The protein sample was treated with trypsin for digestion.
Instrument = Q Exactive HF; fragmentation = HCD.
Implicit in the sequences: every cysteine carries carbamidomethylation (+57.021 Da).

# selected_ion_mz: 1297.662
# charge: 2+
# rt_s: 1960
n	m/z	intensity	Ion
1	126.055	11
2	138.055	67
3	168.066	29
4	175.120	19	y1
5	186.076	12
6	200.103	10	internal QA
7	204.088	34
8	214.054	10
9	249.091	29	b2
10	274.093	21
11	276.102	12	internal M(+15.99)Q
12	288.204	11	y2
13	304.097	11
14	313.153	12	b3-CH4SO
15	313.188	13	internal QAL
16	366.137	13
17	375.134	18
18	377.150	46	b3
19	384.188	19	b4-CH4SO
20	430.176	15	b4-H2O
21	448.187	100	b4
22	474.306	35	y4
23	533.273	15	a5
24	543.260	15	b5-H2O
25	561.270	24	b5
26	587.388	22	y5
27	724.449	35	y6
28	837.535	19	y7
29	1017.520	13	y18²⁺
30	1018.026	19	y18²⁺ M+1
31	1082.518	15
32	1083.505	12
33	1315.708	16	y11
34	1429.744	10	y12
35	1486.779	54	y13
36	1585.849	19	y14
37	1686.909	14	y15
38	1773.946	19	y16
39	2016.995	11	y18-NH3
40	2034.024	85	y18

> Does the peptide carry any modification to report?
Yes, the peptide has oxidation on M2.

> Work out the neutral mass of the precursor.
From (m/z − 1.00728) × 2 we get 2593.309 Da.

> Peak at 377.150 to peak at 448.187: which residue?
It works out to 71.037, which fits alanine (A) (residue mass 71.037).

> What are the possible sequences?
TM(+15.99)QALPYSTVGNSNNYLHLSVLR
Chance of being right: 99%

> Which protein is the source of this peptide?
Complement C3 (C3, P01024), residues 440 to 462.

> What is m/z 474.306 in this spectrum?
At m/z 474.306: y4, corresponding to the last 4 residues (SVLR), charge 1+.

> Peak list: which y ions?
y1, y2, y4, y5, y6, y7, y11, y12, y13, y14, y15, y16 and y18.

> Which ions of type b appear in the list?
b2, b3, b4 and b5.